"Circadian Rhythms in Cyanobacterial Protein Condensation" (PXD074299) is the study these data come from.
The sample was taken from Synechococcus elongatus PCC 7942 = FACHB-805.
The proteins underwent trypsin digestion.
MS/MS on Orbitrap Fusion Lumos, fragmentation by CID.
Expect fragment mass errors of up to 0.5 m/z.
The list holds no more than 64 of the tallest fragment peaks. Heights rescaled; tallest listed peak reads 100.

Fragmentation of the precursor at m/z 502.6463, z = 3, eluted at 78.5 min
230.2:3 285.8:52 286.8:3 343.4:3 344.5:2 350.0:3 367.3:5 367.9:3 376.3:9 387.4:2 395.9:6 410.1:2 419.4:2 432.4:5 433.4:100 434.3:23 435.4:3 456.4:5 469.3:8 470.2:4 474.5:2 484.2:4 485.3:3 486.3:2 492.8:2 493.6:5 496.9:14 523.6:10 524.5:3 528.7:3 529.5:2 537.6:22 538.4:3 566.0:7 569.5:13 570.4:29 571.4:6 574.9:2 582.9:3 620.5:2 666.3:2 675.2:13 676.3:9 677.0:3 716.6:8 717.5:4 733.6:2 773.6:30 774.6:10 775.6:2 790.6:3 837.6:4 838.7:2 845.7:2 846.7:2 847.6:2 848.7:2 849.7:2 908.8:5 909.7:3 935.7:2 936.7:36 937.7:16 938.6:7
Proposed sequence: (+229.16)-ILLFGYHGK(+229.16) (high)
PTMs: a TMT 6/10/11-plex tag on the N-terminus and a TMT 6/10/11-plex tag on K9; Precursor mass error: -0.1 ppm; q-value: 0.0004; Protein match: Cobalt-precorrin-5B C(1)-methyltransferase (cbiD, Q31RU7); Organism: Synechococcus elongatus; Observed mass: 1504.917 Da; Residues the ladder does not order: none
Interpreted peaks: 285.8 = y3++, 343.4 = b1, 367.3 = y4++, 376.3 = y1, 395.9 = y5++, 433.4 = y2, 434.3 = y2 isotope, 456.4 = b2, 496.9 = precursor-H2O+++, 537.6 = b7++, 566.0 = b8++, 569.5 = b3, 570.4 = y3, 571.4 = y3 isotope, 716.6 = b4, 717.5 = b4 isotope, 773.6 = b5, 774.6 = b5 isotope, 790.6 = y5, 936.7 = b6, 937.7 = b6 isotope